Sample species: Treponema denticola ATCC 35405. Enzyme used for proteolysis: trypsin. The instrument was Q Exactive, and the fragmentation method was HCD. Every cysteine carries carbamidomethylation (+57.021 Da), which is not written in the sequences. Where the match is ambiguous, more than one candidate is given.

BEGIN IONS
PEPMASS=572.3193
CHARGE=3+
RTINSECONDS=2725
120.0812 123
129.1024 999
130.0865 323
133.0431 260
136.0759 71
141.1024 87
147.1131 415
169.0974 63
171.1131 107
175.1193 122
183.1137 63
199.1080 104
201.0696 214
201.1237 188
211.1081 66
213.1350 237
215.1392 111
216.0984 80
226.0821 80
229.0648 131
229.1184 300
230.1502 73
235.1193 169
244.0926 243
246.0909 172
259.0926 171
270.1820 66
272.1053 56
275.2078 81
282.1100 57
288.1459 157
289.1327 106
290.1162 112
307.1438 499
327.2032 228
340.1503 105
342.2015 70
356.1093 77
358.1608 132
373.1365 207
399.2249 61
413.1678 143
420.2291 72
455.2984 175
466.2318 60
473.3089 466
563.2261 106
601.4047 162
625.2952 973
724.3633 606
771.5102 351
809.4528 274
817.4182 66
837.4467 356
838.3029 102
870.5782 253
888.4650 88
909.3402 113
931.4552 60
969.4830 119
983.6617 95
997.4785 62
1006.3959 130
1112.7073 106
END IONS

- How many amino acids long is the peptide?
  A total of 15 residues.

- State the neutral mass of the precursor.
  1713.936 Da, found by subtracting 1.00728 from the m/z and multiplying the difference by 3.

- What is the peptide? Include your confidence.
  MNEEVEIVGIKPTKK - 99%

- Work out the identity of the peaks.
  129.1024 -> y1-H2O, 473.3089 -> y4, 147.1131 -> y1, 771.5102 -> y7, 130.0865 -> y1-NH3, 870.5782 -> y8, 327.2032 -> internal KPT, 373.1365 -> internal NEE, 455.2984 -> y4-H2O, 246.0909 -> b2, 601.4047 -> y5, 358.1608 -> internal EEV, 229.0648 -> b2-NH3, 1112.7073 -> y10, 340.1503 -> internal EEV-H2O, 983.6617 -> y9, 275.2078 -> y2, 342.2015 -> internal VEI, 270.1820 -> internal IVG, 399.2249 -> internal EIVG

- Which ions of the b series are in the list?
  b2.

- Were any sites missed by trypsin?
  Cleavage was missed after K14, for a total of 1.

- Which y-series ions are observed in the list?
  y1, y2, y4, y5, y7, y8, y9 and y10.

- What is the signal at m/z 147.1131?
  At m/z 147.1131 the ion is y1, which denotes the last residue (K), charge 1+.